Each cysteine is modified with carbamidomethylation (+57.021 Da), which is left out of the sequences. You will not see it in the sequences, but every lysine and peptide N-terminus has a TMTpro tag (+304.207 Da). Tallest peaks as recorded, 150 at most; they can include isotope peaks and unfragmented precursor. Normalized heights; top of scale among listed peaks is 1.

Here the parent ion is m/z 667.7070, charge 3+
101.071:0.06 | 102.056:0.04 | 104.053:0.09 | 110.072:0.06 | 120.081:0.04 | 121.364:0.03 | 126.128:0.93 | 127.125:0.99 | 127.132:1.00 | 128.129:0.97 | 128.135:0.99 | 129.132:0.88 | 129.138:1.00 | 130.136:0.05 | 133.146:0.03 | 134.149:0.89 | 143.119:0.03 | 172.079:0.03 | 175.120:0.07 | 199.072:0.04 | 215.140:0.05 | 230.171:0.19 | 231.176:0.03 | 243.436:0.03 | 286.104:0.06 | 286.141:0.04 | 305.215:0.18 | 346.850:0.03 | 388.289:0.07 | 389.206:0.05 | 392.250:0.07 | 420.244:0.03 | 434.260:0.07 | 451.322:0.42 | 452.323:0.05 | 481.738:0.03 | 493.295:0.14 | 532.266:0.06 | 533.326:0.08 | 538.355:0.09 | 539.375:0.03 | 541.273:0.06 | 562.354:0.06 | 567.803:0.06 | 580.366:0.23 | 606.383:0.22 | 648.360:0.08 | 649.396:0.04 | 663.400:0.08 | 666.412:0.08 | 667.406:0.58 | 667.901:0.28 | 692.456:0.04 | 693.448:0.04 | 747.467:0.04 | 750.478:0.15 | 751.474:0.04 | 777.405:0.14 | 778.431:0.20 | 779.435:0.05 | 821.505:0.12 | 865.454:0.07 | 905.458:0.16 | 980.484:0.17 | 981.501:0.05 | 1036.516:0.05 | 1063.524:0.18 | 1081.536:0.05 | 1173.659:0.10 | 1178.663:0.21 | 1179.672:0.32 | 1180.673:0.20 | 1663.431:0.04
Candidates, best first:
#1 STLGDSDTVAGLEK (99%)
Calculated monoisotopic mass: 2000.0923 Da | Error: +3.4 ppm | Matched intensity: 73% | Backbone bonds with an ion: 13 of 13 | Protein's organism: Mus musculus | Measured neutral mass: 2000.099 Da | Residues the ladder does not order: none
Peak labels: 127.132 (reporter ion); 129.138 (reporter ion); 127.125 (reporter ion); 128.135 (reporter ion); 128.129 (reporter ion); 126.128 (reporter ion); 134.149 (reporter ion); 129.132 (reporter ion); 451.322 (y1); 580.366 (y2); 606.383 (b3); 778.431 (b5); 305.215 (cleaved tag); 1063.524 (b8-H2O); 980.484 (b7); 750.478 (y4); 493.295 (b2); 821.505 (y5); 663.400 (b4); 392.250 (b1); 865.454 (b6); 562.354 (y2-H2O); 1081.536 (b8); 215.140 (int TL); 452.323 (y1 isotope); 130.136 (reporter ion); 779.435 (b5 isotope); 102.056 (E immonium); 693.448 (y3); 286.141 (int LGD); 133.146 (reporter ion)

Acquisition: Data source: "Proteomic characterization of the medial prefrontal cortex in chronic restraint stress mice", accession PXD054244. The biological material was derived from Mus musculus. The sample: material: medial prefrontal cortex. Digestion: trypsin. Measurements were performed with Orbitrap Fusion Lumos as the instrument.